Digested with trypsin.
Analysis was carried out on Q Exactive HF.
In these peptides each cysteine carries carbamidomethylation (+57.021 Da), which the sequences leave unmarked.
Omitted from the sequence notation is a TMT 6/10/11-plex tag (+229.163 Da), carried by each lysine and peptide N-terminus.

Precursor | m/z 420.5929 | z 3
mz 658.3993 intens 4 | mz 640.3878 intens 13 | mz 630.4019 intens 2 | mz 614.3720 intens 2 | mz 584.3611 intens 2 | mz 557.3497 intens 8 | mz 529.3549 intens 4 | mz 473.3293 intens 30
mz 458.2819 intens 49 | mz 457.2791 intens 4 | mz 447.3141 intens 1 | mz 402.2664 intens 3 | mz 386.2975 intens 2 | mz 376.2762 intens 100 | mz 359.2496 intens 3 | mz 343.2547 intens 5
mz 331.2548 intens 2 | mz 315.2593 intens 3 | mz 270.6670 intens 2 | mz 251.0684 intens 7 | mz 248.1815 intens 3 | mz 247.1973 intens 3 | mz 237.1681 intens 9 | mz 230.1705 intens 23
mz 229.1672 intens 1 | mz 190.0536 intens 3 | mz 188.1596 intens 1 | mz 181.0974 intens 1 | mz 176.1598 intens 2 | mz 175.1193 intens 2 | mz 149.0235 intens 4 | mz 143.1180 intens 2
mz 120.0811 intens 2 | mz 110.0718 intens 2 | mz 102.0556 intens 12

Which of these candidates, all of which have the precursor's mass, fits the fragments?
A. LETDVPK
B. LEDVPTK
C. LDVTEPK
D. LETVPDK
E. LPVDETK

C, LDVTEPK. Matched b and y ions by option: 4 for A, 2 for B, 7 for C, 2 for D and 2 for E.

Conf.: confident
Assigned peaks:
102.0556  Imm-E
230.1705  intact tag
237.1681  y2^2
315.2593  a1
343.2547  b1
359.2496  y1-17
376.2762  y1
458.2819  b2
473.3293  y2
529.3549  a3
557.3497  b3
584.3611  y3-18
630.4019  a4
640.3878  b4-18
658.3993  b4